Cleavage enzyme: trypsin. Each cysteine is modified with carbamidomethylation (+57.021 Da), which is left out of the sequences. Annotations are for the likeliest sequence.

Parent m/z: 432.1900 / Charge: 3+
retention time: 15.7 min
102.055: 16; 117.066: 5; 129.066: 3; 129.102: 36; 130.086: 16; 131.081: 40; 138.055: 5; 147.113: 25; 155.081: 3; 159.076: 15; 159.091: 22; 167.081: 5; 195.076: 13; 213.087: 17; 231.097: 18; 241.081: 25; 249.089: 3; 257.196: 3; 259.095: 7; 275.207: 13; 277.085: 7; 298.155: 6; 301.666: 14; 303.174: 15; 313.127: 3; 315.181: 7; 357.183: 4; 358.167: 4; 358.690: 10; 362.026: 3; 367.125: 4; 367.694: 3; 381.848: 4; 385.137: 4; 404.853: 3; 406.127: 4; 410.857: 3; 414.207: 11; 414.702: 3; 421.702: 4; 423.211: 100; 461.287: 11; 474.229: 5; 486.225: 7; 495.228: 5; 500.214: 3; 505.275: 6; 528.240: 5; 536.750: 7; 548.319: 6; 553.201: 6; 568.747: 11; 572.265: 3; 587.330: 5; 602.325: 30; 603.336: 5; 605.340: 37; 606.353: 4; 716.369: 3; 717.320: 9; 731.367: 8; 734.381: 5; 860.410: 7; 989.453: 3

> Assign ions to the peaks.
imm. E 102.055 | y1-H2O 129.102 | y1-NH3 130.086 | a2 131.081 | y1 147.113 | b2 159.076 | y5 2+ 301.666 | y6-H2O 2+ 357.183 | int. M(ox)EE 406.127 | precursor-CH4SO 3+ 410.857 | y7-H2O 2+ 421.702 | y8-H2O 2+ 486.225 | y8 2+ 495.228 | y4 505.275 | y9-CH4SO 2+ 536.750 | y9 2+ 568.747 | y5 602.325 | y6 731.367 | y7 860.410 | y8 989.453

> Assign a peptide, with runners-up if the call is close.
SAM(ox)EEEPSRDK
Conf.: secure
Probable second peptide in the scan: EEGSWKK/2 at m/z 432.22, with y2 275.207 | y3 461.287 | y4 548.319 | y5 605.340 | b6 717.320 | y6 734.381